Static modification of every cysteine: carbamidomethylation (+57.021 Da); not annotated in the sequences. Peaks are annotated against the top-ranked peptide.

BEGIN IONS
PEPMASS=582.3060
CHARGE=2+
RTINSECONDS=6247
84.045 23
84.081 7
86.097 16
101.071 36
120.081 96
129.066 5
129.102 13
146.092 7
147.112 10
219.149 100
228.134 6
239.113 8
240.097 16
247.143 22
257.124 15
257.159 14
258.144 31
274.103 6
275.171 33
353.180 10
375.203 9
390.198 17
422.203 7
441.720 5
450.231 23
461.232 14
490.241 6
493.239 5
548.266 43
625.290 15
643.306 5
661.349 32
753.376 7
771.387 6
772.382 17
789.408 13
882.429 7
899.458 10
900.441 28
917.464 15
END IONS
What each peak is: 147.112 is y(1); 275.171 is y(2); 390.198 is y(3); 461.232 is y(4); 548.266 is y(5); 661.349 is y(6); 789.408 is y(7); 917.464 is y(8); 247.143 is b(2); 375.203 is b(3); 129.102 is y(1)-H2O; 257.159 is y(2)-H2O; 258.144 is y(2)-NH3; 772.382 is y(7)-NH3; 899.458 is y(8)-H2O; 900.441 is y(8)-NH3; 450.231 is y(8)-H2O++; 219.149 is a(2); 228.134 is int VQ; 257.124 is int QQ; 274.103 is int SAD; 84.045 is Q-NH3 immonium; 84.081 is K-NH3 immonium; 86.097 is L/I immonium; 101.071 is Q immonium; 120.081 is F immonium
Suggested sequence: FVQQLSADQK
Confidence: firm
Competing matches: none
Modifications: none | Molecular formula: C51H82N14O17 | Precursor mass error: -0.7 ppm | Bonds covered: 8 of 9 | Source protein: Cytochrome c oxidase subunit 4 (cox4i1, Q6TNV0) | Protein positions: 51-60 | Taxon: Danio rerio | Order not shown by the fragments: F1-V2

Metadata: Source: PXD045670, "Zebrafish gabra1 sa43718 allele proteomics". The sample is from Danio rerio. Sample details: material: whole brain homogenate. Peptides were generated by digestion with trypsin. Instrument of acquisition: Q Exactive.